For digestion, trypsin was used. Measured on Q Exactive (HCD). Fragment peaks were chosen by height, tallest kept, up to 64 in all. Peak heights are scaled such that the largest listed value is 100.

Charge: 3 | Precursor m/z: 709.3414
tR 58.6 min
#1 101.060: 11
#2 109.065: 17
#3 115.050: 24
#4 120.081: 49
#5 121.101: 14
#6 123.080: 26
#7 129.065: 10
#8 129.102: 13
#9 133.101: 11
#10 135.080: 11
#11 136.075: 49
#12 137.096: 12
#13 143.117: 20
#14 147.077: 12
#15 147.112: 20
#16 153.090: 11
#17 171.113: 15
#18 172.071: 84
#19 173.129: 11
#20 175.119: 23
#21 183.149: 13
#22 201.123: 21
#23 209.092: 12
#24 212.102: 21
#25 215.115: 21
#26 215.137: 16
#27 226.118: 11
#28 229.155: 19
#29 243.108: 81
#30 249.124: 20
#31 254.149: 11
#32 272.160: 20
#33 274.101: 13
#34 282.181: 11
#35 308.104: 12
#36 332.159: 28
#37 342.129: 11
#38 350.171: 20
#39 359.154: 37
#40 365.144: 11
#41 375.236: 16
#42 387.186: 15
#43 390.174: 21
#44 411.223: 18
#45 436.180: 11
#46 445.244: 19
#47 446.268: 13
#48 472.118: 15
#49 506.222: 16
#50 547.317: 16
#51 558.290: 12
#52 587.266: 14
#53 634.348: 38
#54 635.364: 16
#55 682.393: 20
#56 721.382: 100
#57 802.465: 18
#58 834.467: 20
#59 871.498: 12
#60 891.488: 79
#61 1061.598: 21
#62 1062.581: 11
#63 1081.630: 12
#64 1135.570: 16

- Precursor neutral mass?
  2125.002 Da, obtained as 3 × (m/z − 1.00728).

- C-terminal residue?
  That is arginine (R).

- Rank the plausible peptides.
  (carb)-AGAFC(cam)LSEDAGLGISSTASLR (90%)

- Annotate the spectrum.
  115.050 (b1), 120.081 (immonium F), 129.065 (GA internal), 143.117 (GL-CO internal), 171.113 (GL internal), 172.071 (b2), 173.129 (LS-CO internal), 175.119 (y1), 201.123 (LS internal), 215.115 (a3), 243.108 (b3), 254.149 (ASL-H2O internal), 272.160 (ASL internal), 308.104 (FC(cam) internal), 375.236 (y3), 390.174 (b4), 446.268 (y4), 547.317 (y5), 634.348 (y6), 721.382 (y7), 834.467 (y8), 891.488 (y9), 1061.598 (y11)

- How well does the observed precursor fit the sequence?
  The calculated value is m/z 709.3443, and the resulting error is -4.0 ppm.

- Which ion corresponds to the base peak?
  The identity of the m/z 721.382 peak is y7: the last 7 residues (SSTASLR), charge 1+.

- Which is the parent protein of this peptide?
  Pregnancy zone protein (PZP, P20742, Homo sapiens), residues 773 to 793 (shared; other genes: 1).